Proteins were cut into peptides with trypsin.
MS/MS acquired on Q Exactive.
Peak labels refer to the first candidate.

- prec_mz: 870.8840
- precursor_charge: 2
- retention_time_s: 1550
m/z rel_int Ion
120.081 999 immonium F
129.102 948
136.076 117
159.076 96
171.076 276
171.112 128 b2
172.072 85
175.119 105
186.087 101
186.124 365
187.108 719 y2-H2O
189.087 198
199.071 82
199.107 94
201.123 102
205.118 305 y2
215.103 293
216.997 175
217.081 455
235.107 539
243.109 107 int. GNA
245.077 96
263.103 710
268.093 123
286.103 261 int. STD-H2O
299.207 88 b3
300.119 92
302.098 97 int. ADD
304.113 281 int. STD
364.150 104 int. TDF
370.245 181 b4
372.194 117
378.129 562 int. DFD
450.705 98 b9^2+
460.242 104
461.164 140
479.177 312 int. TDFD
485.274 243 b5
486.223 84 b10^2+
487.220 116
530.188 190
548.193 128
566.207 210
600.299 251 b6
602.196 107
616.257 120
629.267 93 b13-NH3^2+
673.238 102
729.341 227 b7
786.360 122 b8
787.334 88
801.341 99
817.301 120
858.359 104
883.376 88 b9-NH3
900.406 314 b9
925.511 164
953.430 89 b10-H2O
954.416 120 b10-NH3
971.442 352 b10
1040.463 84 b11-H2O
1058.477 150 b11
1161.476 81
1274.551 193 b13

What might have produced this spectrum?
IGKADDEGNASTDFDVS
Reliability: 0.99
Runners-up: none in contention

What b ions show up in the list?
b2, b3, b4, b5, b6, b7, b8, b9, b10, b11 and b13.

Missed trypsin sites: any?
The number of missed sites is 1: after K3.